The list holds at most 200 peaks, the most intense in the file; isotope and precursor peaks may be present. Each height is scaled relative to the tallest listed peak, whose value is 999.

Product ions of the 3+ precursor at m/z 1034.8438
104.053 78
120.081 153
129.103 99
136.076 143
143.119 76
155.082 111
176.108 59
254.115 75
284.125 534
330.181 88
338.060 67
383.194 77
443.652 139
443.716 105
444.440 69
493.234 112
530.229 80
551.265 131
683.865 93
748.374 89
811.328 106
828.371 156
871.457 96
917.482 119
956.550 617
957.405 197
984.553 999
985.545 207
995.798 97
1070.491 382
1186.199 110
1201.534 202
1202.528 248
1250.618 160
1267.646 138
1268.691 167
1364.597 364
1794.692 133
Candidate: IREGGLSSAIPGEVAGMLYMLENYGTMSR (prob. 90%)
Formula: C133H216N36O43S3; Calculated mass: 3101.4984 Da; Precursor error: +3.6 ppm; Share of listed intensity explained: 70%; Observed mass: 3101.510 Da
Ion assignments: 104.053: M immonium, 136.076: Y immonium, 155.082: int. PG, 284.125: int. PGE, 383.194: int. PGEV, 551.265: y5, 683.865: b14^2, 811.328: y7-NH3, 828.371: y7, 871.457: b9, 956.550: a10, 957.405: y8, 984.553: b10, 1070.491: y9, 1201.534: y10, 1202.528: y10 iso1, 1250.618: b13-NH3, 1267.646: b13, 1364.597: y11

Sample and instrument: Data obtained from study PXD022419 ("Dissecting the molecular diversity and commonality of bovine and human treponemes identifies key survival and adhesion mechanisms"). Sample details: material: cell pellet. The peptides come from proteins digested with trypsin. The instrument was Q Exactive.